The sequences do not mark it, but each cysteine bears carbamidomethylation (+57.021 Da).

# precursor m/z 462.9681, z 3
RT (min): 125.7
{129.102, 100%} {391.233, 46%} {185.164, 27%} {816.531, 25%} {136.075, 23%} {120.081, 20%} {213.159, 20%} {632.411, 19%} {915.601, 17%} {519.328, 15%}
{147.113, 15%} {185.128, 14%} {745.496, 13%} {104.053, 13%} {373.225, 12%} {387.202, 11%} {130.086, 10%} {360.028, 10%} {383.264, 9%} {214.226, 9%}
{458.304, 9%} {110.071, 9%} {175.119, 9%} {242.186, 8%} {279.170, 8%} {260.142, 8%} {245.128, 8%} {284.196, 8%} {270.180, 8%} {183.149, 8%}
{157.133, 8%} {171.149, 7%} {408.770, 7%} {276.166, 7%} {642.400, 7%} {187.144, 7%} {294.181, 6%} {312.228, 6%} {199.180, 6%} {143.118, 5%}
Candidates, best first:
* MKLVVAIIKPFK: confident, 99%
PTMs: none; Molecular formula: C68H119N15O13S; Precursor mass error: -0.6 ppm; Precursor neutral mass: 1385.882 Da
Fragment assignments:
ion	m/z
M immonium	104.053
F immonium	120.081
y1-18	129.102
y1-17	130.086
y1	147.113
internal AI-28	157.133
internal AI	185.128
internal LV-28	185.164
internal LV	213.159
internal KL	242.186
internal PF	245.128
b2	260.142
internal VVA	270.180
internal VAI	284.196
y2	294.181
internal LVV	312.228
b3	373.225
internal LVVA	383.264
y3	391.233
y7^2+	408.770
y8^2+	458.304
y4	519.328
y5	632.411
b6	642.400
y6	745.496
y7	816.531
y8	915.601

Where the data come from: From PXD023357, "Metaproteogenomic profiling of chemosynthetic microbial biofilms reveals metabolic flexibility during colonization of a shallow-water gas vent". Proteins were subjected to digestion with trypsin.